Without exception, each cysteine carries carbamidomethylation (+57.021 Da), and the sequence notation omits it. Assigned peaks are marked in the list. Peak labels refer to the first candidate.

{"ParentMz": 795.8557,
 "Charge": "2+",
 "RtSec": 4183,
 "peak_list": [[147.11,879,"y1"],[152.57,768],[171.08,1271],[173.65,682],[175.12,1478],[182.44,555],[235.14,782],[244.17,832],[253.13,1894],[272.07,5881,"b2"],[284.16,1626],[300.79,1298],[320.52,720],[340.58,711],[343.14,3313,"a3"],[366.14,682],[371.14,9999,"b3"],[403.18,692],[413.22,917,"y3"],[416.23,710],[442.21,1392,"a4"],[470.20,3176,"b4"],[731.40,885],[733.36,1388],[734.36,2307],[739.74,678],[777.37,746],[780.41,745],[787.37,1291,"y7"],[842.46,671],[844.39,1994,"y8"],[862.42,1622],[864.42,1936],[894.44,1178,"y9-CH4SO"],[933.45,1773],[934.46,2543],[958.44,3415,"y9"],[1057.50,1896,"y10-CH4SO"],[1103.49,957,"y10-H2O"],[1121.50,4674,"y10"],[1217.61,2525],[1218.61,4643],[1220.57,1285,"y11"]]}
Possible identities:
* CQ[Ammonia-loss]VVYNGGIM[Oxidation]GHEK	leaning

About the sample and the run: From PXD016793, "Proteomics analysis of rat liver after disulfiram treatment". This sample is of Rattus norvegicus origin. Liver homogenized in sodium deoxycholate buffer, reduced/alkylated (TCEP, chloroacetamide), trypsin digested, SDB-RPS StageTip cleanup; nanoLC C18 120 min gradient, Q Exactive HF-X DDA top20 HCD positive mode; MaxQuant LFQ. Sample details: strain: Sprague-Dawley; material: liver; treatment: disulfiram; dose: 100 mg/kg body weight; medium: standard diet; time: 12 weeks. Proteins were subjected to digestion with trypsin. The technique used to fragment the peptides was HCD.